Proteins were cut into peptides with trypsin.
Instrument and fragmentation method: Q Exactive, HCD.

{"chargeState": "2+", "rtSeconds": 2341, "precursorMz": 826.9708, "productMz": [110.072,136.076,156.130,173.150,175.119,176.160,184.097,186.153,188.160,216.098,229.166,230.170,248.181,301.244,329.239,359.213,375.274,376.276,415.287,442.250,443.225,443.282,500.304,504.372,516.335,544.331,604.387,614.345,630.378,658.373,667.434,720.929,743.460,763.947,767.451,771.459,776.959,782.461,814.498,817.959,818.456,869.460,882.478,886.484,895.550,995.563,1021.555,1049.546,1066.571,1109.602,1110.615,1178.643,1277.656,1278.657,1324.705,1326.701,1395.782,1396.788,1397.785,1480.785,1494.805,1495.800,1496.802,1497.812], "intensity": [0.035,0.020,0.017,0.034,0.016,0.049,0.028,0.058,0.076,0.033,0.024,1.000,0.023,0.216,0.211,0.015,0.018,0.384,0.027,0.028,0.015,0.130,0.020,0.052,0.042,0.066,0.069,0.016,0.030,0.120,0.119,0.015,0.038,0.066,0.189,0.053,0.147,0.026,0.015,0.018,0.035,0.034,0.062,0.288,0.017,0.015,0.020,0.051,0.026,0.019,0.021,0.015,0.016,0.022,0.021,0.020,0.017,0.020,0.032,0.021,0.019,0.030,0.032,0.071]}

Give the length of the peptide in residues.
It has 9 residues.

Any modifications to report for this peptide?
Yes. Reportable: a TMT 6/10/11-plex tag on the N-terminus, succinylation on K8 and a TMT 6/10/11-plex tag on K9.

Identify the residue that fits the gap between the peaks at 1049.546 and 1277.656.
The observed gap, 228.110, agrees with the residue mass of lysine (K) with succinylation, 228.111.

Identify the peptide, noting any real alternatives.
[+229.1629]-VNTNLDYK[+100.0160]K[+229.1629], very likely

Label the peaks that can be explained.
136.076	immonium Y
216.098	int NT
230.170	tag ion
301.244	a1
329.239	b1
376.276	y1
415.287	a2
443.225	int NTNL
443.282	b2
516.335	a3
544.331	b3
604.387	y2
630.378	a4
658.373	b4
743.460	a5
767.451	y3
771.459	b5
817.959	precursor-H2O++
818.456	precursor-NH3++
869.460	b6-NH3
882.478	y4
886.484	b6
995.563	y5
1021.555	a7
1049.546	b7
1109.602	y6
1110.615	y6 M+1
1277.656	b8
1278.657	b8 M+1
1324.705	y8

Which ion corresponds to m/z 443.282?
The signal at m/z 443.282 is annotated b2: the first 2 residues (VN), charge 1+.